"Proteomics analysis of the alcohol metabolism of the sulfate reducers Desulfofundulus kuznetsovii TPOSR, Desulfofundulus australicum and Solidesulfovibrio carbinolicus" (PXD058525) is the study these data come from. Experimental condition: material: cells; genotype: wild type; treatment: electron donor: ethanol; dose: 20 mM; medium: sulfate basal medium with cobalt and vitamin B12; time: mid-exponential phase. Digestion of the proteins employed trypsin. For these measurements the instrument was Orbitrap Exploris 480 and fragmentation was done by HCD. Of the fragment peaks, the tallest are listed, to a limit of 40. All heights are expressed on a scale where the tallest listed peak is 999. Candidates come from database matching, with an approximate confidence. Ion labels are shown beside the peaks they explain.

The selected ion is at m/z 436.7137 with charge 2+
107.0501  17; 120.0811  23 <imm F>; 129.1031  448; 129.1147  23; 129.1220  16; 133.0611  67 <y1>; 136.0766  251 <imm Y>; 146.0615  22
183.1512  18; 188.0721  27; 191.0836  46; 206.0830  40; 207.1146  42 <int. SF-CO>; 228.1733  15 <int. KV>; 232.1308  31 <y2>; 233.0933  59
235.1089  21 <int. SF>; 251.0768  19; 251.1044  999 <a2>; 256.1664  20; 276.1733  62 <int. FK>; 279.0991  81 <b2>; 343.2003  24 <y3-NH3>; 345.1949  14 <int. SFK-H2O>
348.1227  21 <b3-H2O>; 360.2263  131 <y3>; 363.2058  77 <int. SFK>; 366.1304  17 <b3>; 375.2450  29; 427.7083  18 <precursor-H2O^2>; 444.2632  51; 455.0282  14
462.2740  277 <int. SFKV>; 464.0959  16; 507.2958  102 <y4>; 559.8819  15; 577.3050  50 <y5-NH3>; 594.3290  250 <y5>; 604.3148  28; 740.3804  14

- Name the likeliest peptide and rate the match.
  DYSFKVN, 0.98

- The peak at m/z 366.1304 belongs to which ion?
  The ion b3 accounts for m/z 366.1304: the first 3 residues (DYS), charge 1+.